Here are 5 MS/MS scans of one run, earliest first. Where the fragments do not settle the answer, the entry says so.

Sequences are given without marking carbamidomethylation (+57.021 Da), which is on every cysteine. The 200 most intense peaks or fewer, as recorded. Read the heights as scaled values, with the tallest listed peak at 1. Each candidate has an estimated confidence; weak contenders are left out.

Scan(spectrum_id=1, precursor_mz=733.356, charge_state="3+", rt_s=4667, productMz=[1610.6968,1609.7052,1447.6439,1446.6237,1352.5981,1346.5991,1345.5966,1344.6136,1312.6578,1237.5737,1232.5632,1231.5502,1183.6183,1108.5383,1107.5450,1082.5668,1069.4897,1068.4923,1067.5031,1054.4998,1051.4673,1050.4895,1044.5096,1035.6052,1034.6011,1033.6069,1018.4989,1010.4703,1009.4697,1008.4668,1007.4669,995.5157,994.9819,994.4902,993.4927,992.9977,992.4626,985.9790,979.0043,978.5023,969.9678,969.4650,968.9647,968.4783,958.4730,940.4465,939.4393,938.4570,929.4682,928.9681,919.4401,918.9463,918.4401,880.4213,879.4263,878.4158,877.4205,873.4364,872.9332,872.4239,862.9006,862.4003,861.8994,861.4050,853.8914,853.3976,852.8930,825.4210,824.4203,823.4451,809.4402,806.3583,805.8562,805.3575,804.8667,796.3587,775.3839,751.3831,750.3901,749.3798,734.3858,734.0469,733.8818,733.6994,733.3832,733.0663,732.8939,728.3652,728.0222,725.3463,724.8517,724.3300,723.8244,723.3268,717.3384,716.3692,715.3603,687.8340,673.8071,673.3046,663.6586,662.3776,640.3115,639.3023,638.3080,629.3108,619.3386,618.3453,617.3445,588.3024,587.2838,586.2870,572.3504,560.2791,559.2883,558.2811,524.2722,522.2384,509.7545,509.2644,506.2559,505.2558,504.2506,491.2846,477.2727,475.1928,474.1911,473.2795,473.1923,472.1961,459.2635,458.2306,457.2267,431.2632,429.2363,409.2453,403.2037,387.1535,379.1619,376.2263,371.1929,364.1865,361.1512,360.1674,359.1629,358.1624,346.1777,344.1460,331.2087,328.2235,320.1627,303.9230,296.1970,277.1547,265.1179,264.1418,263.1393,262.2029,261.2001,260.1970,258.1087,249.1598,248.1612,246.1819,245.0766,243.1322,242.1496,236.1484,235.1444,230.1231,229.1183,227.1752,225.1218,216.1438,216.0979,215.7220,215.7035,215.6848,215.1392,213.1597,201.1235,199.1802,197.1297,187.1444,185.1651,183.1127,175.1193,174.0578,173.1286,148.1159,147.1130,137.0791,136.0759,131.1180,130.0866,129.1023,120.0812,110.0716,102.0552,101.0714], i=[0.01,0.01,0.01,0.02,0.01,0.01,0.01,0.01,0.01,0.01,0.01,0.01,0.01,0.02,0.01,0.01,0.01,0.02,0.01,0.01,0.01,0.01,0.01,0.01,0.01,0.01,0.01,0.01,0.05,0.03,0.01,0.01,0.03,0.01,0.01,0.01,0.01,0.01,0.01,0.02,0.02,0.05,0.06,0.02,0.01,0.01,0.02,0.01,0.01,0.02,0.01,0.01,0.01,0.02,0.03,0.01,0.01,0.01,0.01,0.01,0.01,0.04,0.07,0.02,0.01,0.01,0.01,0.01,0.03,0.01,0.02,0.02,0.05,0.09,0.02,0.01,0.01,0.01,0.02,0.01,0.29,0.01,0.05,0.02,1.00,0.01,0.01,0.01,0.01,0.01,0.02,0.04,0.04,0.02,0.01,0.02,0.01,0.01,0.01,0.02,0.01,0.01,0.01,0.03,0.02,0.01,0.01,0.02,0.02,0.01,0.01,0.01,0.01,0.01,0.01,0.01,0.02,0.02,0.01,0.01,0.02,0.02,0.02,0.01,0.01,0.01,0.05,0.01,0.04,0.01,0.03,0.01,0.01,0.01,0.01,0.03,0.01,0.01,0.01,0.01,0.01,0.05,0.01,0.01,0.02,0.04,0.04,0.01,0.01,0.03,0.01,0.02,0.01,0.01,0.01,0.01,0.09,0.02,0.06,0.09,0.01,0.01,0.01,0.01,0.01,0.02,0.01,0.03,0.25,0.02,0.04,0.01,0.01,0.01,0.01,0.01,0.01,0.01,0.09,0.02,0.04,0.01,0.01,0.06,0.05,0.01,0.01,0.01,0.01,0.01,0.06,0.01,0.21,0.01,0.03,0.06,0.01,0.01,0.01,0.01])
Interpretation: YVTLIYTNYENGKN[+0.9840]DYVK
Confidence in the match: 0.90
Other candidates: YVTLIYTNYEN[+0.9840]GKNDYVK [0.05]
Fragment annotation, taking the likeliest candidate: imm. E (102.0552), y1-H2O (129.1023), y1-NH3 (130.0866), imm. Y (136.0759), imm. Y+i (137.0791), y1 (147.1130), y1+i (148.1159), a2 (235.1444), a2+i (236.1484), y2 (246.1819), b2 (263.1393), b2+i (264.1418), TLI internal (328.2235), b3-H2O (346.1777), YTN-H2O internal (361.1512), b3 (364.1865), YTN internal (379.1619), y3 (409.2453), b4-H2O (459.2635), b4 (477.2727), TLIY internal (491.2846), y4 (524.2722), b5-H2O (572.3504), y5 (639.3023), y5+i (640.3115), y12(2+) (723.3268), y6-H2O (749.3798), y13-NH3(2+) (796.3587), y13(2+) (804.8667), y7 (824.4203), y7+i (825.4210), y14-NH3(2+) (852.8930), y14-NH3(2+)+i (853.3976), y14(2+) (861.4050), y8 (938.4570), y16(2+) (968.4783), y9-NH3 (1050.4895), y9 (1067.5031), y11 (1344.6136)

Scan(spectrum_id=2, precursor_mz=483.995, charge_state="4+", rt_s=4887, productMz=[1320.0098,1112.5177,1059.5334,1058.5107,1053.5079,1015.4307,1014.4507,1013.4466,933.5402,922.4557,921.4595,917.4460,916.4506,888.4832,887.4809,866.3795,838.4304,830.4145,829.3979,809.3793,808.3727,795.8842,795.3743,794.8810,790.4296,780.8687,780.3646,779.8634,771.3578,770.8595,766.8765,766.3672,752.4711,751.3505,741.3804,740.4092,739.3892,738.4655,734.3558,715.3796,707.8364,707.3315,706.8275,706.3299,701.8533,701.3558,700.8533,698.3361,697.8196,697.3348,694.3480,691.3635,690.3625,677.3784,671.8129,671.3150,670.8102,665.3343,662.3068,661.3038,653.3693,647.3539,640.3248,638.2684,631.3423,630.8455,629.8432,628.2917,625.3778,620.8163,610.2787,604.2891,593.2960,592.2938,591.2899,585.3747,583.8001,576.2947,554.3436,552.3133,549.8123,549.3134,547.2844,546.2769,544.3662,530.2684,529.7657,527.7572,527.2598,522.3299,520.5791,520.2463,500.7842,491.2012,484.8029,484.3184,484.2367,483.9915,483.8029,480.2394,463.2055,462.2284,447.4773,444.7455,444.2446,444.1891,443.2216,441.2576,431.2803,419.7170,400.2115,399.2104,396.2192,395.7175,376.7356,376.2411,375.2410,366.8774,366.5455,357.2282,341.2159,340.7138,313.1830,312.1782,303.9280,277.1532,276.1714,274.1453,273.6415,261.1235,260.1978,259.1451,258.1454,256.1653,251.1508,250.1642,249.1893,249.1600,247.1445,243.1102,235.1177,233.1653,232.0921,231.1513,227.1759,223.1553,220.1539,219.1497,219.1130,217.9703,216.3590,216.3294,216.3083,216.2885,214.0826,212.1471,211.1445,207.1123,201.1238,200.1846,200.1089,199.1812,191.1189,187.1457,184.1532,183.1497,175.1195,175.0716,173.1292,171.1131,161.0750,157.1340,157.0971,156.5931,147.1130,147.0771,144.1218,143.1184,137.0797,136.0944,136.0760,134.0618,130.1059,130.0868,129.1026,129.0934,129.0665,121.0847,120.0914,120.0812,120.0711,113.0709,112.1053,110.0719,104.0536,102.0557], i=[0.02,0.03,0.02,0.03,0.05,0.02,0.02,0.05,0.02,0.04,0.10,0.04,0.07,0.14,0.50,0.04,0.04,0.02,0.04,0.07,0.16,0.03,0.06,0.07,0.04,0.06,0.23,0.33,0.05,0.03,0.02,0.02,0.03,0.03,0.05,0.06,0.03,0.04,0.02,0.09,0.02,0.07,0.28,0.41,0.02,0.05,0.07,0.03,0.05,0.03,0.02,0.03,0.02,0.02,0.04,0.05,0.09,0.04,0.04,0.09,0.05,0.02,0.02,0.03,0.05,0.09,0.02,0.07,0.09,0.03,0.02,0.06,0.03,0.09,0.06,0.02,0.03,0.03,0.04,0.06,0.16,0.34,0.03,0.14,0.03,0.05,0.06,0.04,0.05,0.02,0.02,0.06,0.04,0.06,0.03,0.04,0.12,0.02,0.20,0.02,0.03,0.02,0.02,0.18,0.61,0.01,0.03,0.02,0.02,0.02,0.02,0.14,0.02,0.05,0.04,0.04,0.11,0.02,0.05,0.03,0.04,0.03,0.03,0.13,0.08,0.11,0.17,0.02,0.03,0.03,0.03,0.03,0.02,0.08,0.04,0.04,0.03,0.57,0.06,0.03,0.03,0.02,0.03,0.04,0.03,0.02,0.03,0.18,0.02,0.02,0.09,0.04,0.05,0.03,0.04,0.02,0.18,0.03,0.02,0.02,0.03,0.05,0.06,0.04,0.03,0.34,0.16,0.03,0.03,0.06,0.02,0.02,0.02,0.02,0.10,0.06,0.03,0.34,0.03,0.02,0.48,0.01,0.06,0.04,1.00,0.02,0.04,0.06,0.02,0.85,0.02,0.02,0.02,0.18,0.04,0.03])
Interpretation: FKVFAN[-17.0265]GQHLFDFSHR
Confidence in the match: 0.45
Other candidates: FKVFANGQ[-17.0265]HLFDFSHR [0.30]
Fragment annotation, taking the likeliest candidate: imm. H (110.0719), imm. F (120.0812), imm. F+i (121.0847), y2(2+) (156.5931), y1 (175.1195), y3(2+) (200.1089), b2-NH3 (259.1451), y4(2+) (273.6415), y4(2+)+i (274.1453), b2 (276.1714), y2 (312.1782), y2+i (313.1830), b3-H2O (357.2282), b3 (375.2410), b3+i (376.2411), y3 (399.2104), y3+i (400.2115), prec(4+) (483.9915), y13(3+) (520.2463), y13(3+)+i (520.5791), y8(2+) (529.7657), y8(2+)+i (530.2684), y4 (546.2769), y4+i (547.2844), y5 (661.3038), y5+i (662.3068), y11(2+) (670.8102), y11(2+)+i (671.3150), y11(2+)+2i (671.8129), b6 (690.3625), b12(2+) (694.3480), y12-NH3(2+) (697.8196), y12(2+) (706.3299), y12(2+)+i (706.8275), y12(2+)+2i (707.3315), y12(2+)+3i (707.8364), y13-H2O(2+) (770.8595), y13-NH3(2+) (771.3578), y13(2+) (779.8634), y13(2+)+i (780.3646), y13(2+)+2i (780.8687), y6 (808.3727), y6+i (809.3793), y14(2+) (829.3979), y7 (921.4595), y7+i (922.4557), y8 (1058.5107)

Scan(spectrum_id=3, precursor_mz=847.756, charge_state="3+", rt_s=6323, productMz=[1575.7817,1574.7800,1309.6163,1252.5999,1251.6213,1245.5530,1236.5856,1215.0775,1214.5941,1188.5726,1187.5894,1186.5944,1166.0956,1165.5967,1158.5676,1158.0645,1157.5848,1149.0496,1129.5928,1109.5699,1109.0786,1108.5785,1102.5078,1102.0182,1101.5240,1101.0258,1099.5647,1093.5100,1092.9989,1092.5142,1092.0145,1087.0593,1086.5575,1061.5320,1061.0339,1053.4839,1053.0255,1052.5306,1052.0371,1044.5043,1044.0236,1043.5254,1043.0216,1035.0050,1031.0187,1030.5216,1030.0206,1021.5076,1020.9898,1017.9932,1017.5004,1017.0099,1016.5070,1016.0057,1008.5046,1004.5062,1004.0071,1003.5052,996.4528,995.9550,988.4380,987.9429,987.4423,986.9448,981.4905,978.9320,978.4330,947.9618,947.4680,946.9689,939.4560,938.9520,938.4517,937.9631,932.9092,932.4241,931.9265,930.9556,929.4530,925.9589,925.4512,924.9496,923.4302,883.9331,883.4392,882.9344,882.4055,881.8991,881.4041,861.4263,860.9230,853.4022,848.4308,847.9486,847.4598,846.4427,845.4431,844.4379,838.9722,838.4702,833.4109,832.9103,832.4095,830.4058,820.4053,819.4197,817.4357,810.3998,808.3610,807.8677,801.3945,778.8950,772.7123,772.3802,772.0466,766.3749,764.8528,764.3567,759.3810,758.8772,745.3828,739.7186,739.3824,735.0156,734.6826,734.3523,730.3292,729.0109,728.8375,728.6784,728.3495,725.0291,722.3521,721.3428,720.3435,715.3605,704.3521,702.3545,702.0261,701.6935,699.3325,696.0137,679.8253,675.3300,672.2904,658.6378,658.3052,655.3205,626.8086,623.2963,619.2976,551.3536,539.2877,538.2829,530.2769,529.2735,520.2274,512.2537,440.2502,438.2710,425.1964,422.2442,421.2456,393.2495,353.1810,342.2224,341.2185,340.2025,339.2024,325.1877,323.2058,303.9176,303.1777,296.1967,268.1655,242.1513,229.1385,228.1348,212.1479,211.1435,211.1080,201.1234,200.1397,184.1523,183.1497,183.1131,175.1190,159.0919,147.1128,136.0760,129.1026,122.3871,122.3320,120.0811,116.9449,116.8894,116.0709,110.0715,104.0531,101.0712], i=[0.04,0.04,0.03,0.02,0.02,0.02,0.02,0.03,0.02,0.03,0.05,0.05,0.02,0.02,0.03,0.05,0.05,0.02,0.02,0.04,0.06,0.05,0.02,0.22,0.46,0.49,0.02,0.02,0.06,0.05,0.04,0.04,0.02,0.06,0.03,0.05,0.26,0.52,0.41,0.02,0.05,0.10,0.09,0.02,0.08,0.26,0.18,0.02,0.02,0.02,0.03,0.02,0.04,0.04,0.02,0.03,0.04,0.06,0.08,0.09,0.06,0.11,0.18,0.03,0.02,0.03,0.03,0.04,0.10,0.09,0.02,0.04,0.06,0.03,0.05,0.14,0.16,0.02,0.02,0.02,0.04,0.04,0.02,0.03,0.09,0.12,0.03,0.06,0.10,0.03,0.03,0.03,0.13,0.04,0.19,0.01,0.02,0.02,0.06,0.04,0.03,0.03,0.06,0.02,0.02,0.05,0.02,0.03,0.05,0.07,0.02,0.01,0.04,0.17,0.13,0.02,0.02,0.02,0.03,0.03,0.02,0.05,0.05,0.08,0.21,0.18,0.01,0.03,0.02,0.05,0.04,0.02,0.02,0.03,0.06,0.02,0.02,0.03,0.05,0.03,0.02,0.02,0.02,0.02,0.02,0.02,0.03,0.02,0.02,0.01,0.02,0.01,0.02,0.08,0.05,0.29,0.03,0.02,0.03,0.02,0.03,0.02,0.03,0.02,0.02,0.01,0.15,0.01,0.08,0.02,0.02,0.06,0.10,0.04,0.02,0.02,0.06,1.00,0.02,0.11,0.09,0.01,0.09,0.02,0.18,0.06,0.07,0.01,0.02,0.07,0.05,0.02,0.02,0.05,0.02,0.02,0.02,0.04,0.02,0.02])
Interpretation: INLPIQTFSALNFRETS[+79.9663]PEQR
Confidence in the match: 0.95
Fragment annotation: imm. Q (101.0712), imm. F (120.0811), y1 (175.1190), LP-CO internal (183.1497), LP-CO internal+i (184.1523), a2 (200.1397), b2-NH3 (211.1080), LP internal (211.1435), LP internal+i (212.1479), b2 (228.1348), b2+i (229.1385), IQ internal (242.1513), y2 (303.1777), b3-H2O (323.2058), NLP internal (325.1877), PIQ internal (339.2024), PIQ internal+i (340.2025), b3 (341.2185), b3+i (342.2224), b4-NH3 (421.2456), b4 (438.2710), PIQT internal (440.2502), y4 (529.2735), y4+i (530.2769), b5 (551.3536), y10(2+) (672.2904), y12-H3PO4(2+) (715.3605), y11(2+) (728.8375), y18(3+) (734.3523), y18(3+)+i (734.6826), y18(3+)+2i (735.0156), y13-H3PO4(2+) (758.8772), y13-H3PO4(2+)+i (759.3810), y12(2+) (764.3567), y12(2+)+i (764.8528), y19(3+) (772.0466), y19(3+)+i (772.3802), y19(3+)+2i (772.7123), y13(2+) (807.8677), y14-H3PO4(2+) (832.4095), y14-H3PO4(2+)+i (832.9103), y14-H3PO4(2+)+2i (833.4109), y14(2+) (881.4041), y14(2+)+i (881.8991), y14(2+)+2i (882.4055), y15-H3PO4(2+) (882.9344), y15-H3PO4(2+)+i (883.4392), y15-H3PO4(2+)+2i (883.9331), y15(2+) (931.9265), y15(2+)+i (932.4241), y16-H3PO4(2+) (946.9689), y16-H3PO4(2+)+i (947.4680), y16-H3PO4(2+)+2i (947.9618), y16-H2O(2+) (986.9448), y16-NH3(2+) (987.4423), y16-NH3(2+)+i (987.9429), y16-NH3(2+)+2i (988.4380), y16(2+) (995.9550), y16(2+)+i (996.4528), y17-H3PO4(2+) (1003.5052), y17-H3PO4(2+)+i (1004.0071), y17-H3PO4(2+)+2i (1004.5062), y18-H3PO4(2+) (1052.0371), y18-H3PO4(2+)+i (1052.5306), y18-H3PO4(2+)+2i (1053.0255), y18-H2O(2+) (1092.0145), y18-H2O(2+)+i (1092.5142), y18(2+) (1101.0258), y18(2+)+i (1101.5240), y18(2+)+2i (1102.0182), y19-H3PO4(2+) (1108.5785), y19-H3PO4(2+)+i (1109.0786), y19-NH3(2+) (1149.0496), y20-H3PO4(2+) (1165.5967), y20-H3PO4(2+)+i (1166.0956), y20(2+) (1214.5941)

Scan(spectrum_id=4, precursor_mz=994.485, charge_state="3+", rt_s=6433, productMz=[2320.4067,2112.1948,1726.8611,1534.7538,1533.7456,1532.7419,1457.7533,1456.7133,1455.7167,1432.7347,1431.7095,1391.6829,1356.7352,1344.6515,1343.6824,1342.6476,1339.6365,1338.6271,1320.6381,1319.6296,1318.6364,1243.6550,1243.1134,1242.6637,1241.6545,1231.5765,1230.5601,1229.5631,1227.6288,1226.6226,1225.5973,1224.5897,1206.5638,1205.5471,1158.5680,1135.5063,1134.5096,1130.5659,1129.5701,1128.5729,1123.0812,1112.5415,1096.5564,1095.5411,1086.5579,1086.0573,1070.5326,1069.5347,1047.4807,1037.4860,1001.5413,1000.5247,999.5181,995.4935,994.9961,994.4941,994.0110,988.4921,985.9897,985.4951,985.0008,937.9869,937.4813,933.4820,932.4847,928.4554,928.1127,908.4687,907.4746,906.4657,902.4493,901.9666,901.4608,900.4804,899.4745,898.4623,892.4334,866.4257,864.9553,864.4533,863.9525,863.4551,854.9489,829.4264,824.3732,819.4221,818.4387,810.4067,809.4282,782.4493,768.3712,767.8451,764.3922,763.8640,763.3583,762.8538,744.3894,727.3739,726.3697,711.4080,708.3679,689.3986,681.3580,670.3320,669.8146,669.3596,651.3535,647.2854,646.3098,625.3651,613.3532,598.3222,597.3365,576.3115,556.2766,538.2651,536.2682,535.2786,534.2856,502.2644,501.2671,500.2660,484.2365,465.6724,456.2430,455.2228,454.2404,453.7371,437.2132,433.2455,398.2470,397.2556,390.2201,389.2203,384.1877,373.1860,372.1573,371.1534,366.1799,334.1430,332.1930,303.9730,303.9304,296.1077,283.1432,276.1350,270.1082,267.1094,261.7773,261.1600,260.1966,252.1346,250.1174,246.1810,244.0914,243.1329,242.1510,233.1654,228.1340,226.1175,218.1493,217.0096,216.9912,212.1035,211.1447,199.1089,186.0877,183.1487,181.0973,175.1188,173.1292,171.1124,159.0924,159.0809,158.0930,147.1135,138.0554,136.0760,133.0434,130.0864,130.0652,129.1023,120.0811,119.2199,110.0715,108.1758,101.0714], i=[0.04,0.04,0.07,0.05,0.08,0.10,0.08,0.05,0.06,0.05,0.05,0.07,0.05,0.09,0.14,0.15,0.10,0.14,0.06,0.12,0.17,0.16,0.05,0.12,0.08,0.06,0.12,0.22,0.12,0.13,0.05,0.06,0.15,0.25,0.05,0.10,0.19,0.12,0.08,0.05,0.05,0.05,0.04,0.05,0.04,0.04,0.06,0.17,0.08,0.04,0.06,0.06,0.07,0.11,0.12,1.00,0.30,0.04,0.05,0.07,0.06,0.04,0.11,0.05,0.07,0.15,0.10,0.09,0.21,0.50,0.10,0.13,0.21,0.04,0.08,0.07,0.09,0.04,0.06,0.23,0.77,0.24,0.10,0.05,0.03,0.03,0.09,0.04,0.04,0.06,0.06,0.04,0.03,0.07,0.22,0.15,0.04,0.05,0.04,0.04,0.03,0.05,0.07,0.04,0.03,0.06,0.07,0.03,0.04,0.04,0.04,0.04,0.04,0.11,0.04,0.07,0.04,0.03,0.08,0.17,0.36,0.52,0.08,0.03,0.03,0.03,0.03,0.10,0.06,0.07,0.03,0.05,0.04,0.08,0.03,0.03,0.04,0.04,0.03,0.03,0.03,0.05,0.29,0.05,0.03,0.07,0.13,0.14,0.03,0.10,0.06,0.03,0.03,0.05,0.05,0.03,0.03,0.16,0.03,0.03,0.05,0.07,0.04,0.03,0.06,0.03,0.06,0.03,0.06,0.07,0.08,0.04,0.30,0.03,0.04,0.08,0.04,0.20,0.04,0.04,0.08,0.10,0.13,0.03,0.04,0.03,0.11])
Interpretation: HEPLVLEGGYENWLLCYPQFTTNAK picked at isotope +2
Confidence in the match: 0.99
Fragment annotation: imm. Q (101.0714), imm. H (110.0715), imm. F (120.0811), y1-H2O (129.1023), y1-NH3 (130.0864), imm. C(cam) (133.0434), imm. Y (136.0760), y1 (147.1135), imm. W (159.0924), y2 (218.1493), EGG internal (244.0914), b2 (267.1094), y3 (332.1930), PQF internal (373.1860), y4 (433.2455), y8(2+) (453.7371), y8(2+)+i (454.2404), y5 (534.2856), y9(2+) (535.2786), b5 (576.3115), b12(2+) (669.8146), y6 (681.3580), b6 (689.3986), b13(2+) (762.8538), b13(2+)+i (763.3583), b13(2+)+2i (763.8640), y7 (809.4282), b14-H2O(2+) (810.4067), b7 (818.4387), y8 (906.4657), y8+i (907.4746), b9 (932.4847), b9+i (933.4820), b17(2+) (1037.4860), y9 (1069.5347), y9+i (1070.5326), b10 (1095.5411), b11 (1224.5897), b11+i (1225.5973), y10 (1229.5631), y10+i (1230.5601), y21-H2O(2+) (1243.1134), b12 (1338.6271), b12+i (1339.6365), y11 (1342.6476), y12 (1455.7167), y12+i (1456.7133)

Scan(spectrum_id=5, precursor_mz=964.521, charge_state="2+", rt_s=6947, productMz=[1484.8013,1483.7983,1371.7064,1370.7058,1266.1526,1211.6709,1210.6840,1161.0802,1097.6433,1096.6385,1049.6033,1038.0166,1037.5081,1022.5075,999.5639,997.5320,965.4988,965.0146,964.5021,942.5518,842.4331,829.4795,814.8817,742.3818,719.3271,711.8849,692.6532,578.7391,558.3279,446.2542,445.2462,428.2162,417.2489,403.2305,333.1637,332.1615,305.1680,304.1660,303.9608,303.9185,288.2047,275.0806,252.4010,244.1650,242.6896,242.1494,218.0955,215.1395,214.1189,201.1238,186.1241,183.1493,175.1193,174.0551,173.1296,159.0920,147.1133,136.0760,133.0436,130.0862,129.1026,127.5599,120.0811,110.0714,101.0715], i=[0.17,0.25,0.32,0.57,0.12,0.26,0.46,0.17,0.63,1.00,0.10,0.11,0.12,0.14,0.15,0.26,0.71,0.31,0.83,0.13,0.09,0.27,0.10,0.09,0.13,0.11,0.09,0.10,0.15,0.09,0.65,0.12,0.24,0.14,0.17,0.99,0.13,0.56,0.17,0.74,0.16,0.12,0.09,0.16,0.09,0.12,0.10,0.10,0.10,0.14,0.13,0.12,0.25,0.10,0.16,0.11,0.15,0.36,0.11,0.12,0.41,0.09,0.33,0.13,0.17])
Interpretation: W[+31.9898]LLLCNPGLAEIIVER
Confidence in the match: 0.90
Fragment annotation: imm. C(cam) (133.0436), imm. W (159.0920), y1 (175.1193), GLA internal (242.1494), CN internal (275.0806), y2 (304.1660), y2+i (305.1680), b2 (332.1615), b2+i (333.1637), y3 (403.2305), a3 (417.2489), b3 (445.2462), b4 (558.3279), y7 (829.4795), y10 (1096.6385), y10+i (1097.6433), y11 (1210.6840), y12 (1370.7058), y12+i (1371.7064), y13 (1483.7983), y13+i (1484.8013)

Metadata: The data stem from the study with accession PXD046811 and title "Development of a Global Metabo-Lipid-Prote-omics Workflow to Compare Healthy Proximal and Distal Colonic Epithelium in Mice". The sample was prepared from Mus musculus. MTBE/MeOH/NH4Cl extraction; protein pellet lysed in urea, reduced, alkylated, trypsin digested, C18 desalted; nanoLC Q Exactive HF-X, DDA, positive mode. Experimental condition: genotype: wild type; health: healthy. Proteins were digested with trypsin. The mass spectrometer used was Q Exactive HF-X, with HCD as the fragmentation method.